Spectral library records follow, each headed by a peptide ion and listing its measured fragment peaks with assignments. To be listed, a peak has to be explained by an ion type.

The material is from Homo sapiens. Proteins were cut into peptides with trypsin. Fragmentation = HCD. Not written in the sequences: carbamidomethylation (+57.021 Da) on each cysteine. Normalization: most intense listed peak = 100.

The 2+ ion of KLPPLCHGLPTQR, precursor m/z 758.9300
110.072: 24% <immonium H>
175.119: 50% <y1>
501.276: 53% <y4>
589.803: 42% <y10 2+>
638.340: 100% <y11 2+>
671.380: 42% <y6>
808.440: 22% <y7>
1081.541: 18% <y9>
1178.599: 49% <y10>
1275.650: 25% <y11>
Confidence in the match: very strong, 99%

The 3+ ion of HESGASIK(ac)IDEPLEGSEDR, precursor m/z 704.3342
175.119: 11% <y1>
183.149: 10% <int(PL-CO)>
211.144: 6% <int(PL)>
229.118: 8% <int(ID)>
245.076: 9% <int(DE)>
256.202: 7% <int(IK(ac)-CO)>
267.109: 9% <b2>
284.196: 6% <int(IK(ac))>
290.145: 6% <y2>
340.187: 6% <int(EPL)>
358.160: 6% <int(IDE)>
399.224: 10% <int(K(ac)ID)>
417.707: 4% <b8-H2O 2+>
426.714: 27% <b8 2+>
451.714: 32% <y8 2+>
482.198: 10% <b5>
506.221: 4% <y4>
551.220: 6% <b6-H2O>
563.242: 39% <y5>
569.230: 13% <b6>
654.320: 6% <a7>
664.305: 19% <b7-H2O>
674.271: 5% <y6-H2O>
682.315: 29% <b7>
692.285: 31% <y6>
805.368: 15% <y7>
834.415: 4% <b8-H2O>
852.420: 55% <b8>
902.420: 100% <y8>
965.502: 18% <b9>
1013.450: 6% <y9-H2O>
1031.463: 18% <y9>
1080.532: 13% <b10>
1128.479: 4% <y10-H2O>
1146.490: 55% <y10>
1209.575: 22% <b11>
1241.561: 5% <y11-H2O>
1259.575: 24% <y11>
Confidence in the match: very strong, 99%